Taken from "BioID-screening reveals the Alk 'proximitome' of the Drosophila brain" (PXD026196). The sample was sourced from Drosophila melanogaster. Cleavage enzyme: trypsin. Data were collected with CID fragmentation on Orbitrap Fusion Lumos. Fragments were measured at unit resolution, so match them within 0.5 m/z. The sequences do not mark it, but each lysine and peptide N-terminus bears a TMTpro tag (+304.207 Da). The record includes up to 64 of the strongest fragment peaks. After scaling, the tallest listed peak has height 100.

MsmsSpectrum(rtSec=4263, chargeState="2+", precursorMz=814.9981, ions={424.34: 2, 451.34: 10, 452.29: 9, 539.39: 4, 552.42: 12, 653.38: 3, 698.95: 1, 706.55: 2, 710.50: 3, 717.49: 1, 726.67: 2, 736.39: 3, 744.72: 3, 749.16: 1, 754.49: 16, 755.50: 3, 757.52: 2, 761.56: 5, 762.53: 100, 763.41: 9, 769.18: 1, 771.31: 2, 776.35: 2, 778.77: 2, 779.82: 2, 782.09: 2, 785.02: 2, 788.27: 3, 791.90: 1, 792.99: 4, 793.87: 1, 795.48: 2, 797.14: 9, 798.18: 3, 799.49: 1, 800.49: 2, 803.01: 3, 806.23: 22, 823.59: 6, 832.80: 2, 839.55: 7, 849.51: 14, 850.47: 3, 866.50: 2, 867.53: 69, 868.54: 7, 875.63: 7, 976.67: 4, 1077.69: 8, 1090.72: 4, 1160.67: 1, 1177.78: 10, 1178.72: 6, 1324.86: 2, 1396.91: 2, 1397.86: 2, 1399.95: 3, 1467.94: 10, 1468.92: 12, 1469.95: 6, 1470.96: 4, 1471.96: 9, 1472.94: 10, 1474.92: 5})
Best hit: FSNTIPITK 0.99
PTMs: only the fixed ones; Formula: C63[13C]14H127N13[15N]4O20; Precursor mass error: +1.4 ppm; Bond coverage: 7 of 8; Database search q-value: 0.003; Observed mass: 1627.982 Da; Residues the ladder does not order: P6-I7
Explained peaks: a1+ 424.34 | y1+ 451.34 | b1+ 452.29 | b2+ 539.39 | y2+ 552.42 | b3+ 653.38 | b4-H2O+ 736.39 | b4+ 754.49 | b4+ 13C 755.50 | y4+ 762.53 | y4+ 13C 763.41 | prec-H2O++ 806.23 | a5+ 839.55 | b5-H2O+ 849.51 | b5+ 867.53 | b5+ 13C 868.54 | y5+ 875.63 | y6+ 976.67 | b7+ 1077.69 | y7+ 1090.72 | y8+ 1177.78 | b8+ 1178.72